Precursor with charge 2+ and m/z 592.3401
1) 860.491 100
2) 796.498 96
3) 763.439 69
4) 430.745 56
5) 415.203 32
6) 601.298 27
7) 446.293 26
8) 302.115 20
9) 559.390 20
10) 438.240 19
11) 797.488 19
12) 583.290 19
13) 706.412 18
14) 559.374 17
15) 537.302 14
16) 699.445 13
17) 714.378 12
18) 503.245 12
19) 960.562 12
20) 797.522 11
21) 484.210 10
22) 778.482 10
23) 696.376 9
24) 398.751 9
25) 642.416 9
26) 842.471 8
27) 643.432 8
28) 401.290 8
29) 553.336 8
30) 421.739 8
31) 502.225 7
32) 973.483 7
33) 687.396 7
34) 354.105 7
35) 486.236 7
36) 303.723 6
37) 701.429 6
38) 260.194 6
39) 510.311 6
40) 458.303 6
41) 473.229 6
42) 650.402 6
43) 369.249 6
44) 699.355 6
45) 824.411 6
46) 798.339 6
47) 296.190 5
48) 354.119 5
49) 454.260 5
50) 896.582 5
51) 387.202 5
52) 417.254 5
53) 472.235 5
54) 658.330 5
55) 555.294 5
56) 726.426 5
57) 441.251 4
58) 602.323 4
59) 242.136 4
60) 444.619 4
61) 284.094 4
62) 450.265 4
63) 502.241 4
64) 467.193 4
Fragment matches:
260.19 y2 +LK
446.29 y4 +SV
559.37 y5 +L
706.41 y6 +M(+15.99)
763.44 y7 +G
860.49 y8 +P
430.75 y8++
642.42 y6-CH4SO
842.47 y8-H2O
421.74 y8-H2O++
296.19 a3
302.12 internal PGM(+15.99)
502.23 internal PGM(+15.99)LS
601.30 internal PGM(+15.99)LSV
Call: (-17.03)-QLVPGM(+15.99)LSVLK (prob. 99%)
Modified residues: cyclisation to pyroglutamate on the N-terminus and oxidation on M6
Error: -2.2 ppm
Backbone bonds with an ion: 6 of 10
From protein: Sterol-4-alpha-carboxylate 3-dehydrogenase erg26, decarboxylating (erg26, O43050)
Location: 180-190

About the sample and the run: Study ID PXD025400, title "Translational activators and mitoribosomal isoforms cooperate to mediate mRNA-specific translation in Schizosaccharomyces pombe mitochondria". Organism of origin: Schizosaccharomyces pombe 927. Recorded for this sample: material: mitochondria; extract: anti-cMyc immunoprecipitate. Enzyme: trypsin. What were the spectra measured on? timsTOF Pro.